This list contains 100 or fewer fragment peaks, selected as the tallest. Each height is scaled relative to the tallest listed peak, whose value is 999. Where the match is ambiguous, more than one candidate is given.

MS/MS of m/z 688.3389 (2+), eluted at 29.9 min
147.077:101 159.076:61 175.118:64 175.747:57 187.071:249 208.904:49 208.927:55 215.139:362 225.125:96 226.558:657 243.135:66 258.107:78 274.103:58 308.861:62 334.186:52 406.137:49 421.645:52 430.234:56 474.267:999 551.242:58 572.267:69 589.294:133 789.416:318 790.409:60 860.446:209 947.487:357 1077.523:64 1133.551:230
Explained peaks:
  175.118 y1 +R
  474.267 y4 +PTT
  589.294 y5 +D
  789.416 y7 +TV
  860.446 y8 +A
  947.487 y9 +S
  1133.551 y11 +GE
  243.135 b2 +EL
  572.267 y5-17
  225.125 b2-18
  215.139 a2
  159.076 internal SA
  187.071 internal GE
  274.103 internal GES
Candidate: ELGESATVDPTTR
Assignment confidence: 0.99
Modifications: none
Elemental formula: C56H94N16O24
Monoisotopic mass: 1374.6627 Da
Intensity explained: 69%
Bond coverage: 7 of 12
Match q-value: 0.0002
Observed mass: 1374.663 Da
Order not shown by the fragments: E1-L2, G3-E4, T7-V8, P10-T12

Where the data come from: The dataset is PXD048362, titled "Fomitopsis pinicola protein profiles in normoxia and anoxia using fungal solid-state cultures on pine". Taxon: Fomitopsis pinicola. Cleaved with trypsin. The peptides were measured on Orbitrap Exploris 480.